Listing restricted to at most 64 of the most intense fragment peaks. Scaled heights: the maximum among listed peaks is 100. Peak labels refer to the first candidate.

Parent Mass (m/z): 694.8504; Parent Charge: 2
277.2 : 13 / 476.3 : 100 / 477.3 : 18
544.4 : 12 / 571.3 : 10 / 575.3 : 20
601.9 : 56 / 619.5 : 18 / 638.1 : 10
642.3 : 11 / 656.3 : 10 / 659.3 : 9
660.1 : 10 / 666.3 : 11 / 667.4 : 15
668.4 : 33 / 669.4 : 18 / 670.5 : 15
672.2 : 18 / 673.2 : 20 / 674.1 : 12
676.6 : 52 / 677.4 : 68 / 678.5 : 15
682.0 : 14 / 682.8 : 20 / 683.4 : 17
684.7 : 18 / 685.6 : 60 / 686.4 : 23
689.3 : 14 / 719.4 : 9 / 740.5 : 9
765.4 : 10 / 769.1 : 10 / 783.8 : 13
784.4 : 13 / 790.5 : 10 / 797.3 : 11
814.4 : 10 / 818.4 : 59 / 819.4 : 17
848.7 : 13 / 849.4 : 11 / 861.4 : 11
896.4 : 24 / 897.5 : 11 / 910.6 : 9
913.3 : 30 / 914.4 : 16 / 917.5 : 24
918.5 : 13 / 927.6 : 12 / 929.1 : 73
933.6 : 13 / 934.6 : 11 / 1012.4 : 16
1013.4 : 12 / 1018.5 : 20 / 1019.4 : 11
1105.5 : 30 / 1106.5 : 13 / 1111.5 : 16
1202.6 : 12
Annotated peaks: 476.3 y4, 685.6 precursor-18^2, 818.4 y7, 601.9 y11^2, 1105.5 y10, 913.3 b8, 896.4 b8-17, 917.5 y8, 575.3 y5, 1018.5 y9, 477.3 y4 isotope, 819.4 y7 isotope, 914.4 b8 isotope, 689.3 y6, 1106.5 y10 isotope, 918.5 y8 isotope, 1202.6 y11, 797.3 b7-17, 1019.4 y9 isotope, 897.5 b8-17 isotope, 571.3 b5, 814.4 b7
Peptide candidates:
1. WPSTVENVPFGR (confidence 0.99)
PTMs: none; Theoretical neutral mass: 1387.6884 Da; Share of listed intensity explained: 44%; Order not fixed by the main ion series: P9-R12

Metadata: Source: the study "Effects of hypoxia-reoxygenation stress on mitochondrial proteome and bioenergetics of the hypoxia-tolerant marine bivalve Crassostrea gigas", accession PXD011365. Sample origin: Magallana gigas. Sample conditions: material: gill mitochondria; extract: phosphoprotein-enriched mitochondrial proteins. Proteolysis: trypsin. Fragmentation mode: CID. Fragments were measured at unit resolution, so match them within 0.5 m/z.